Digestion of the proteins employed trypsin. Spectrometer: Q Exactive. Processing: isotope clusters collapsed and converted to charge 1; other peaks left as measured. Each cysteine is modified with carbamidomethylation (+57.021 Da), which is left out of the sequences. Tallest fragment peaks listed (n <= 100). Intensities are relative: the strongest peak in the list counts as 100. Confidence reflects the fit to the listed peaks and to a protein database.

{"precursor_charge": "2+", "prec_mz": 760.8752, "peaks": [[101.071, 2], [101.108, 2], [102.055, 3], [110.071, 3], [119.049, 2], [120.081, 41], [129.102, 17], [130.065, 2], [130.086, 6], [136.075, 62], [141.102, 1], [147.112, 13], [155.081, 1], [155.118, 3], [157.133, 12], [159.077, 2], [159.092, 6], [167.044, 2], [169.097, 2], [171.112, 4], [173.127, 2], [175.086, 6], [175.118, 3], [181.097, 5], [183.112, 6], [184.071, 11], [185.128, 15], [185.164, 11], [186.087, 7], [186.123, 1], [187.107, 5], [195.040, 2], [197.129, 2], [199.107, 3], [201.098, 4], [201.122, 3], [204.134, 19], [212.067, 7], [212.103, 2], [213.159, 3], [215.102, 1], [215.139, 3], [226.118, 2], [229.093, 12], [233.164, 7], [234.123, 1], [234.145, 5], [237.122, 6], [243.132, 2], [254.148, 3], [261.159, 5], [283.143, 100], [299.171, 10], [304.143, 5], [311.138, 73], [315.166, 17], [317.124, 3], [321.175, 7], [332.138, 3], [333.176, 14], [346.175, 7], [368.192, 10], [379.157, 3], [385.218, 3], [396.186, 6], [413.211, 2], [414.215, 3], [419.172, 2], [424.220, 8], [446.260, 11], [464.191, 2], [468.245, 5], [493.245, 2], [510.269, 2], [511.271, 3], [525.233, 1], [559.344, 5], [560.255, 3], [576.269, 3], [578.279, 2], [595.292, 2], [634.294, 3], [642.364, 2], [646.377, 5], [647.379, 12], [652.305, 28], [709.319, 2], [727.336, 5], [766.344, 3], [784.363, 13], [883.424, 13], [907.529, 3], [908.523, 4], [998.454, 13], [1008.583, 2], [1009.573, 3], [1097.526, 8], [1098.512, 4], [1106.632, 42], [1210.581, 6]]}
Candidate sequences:
1. YFIVDVGGW[+15.9949]FSSK (confidence 75%)
2. other (confidence 25%)
Measured neutral mass: 1519.736 Da
Assignments:
147.112: y1
234.145: y2
321.175: y3
468.245: y4
727.336: y6
784.363: y7
883.424: y8
998.454: y9
1097.526: y10
311.138: b2
424.220: b3
129.102: y1-H2O
130.086: y1-NH3
652.305: y5-H2O
709.319: y6-H2O
766.344: y7-H2O
283.143: a2
185.164: int IV-CO
187.107: int VD-CO
213.159: int IV
215.102: int VD
233.164: int FI-CO
261.159: int FI
317.124: int GGW[+15.9949]
464.191: int GGW[+15.9949]F
101.108: imm. K
120.081: imm. F
136.075: imm. Y
159.092: imm. W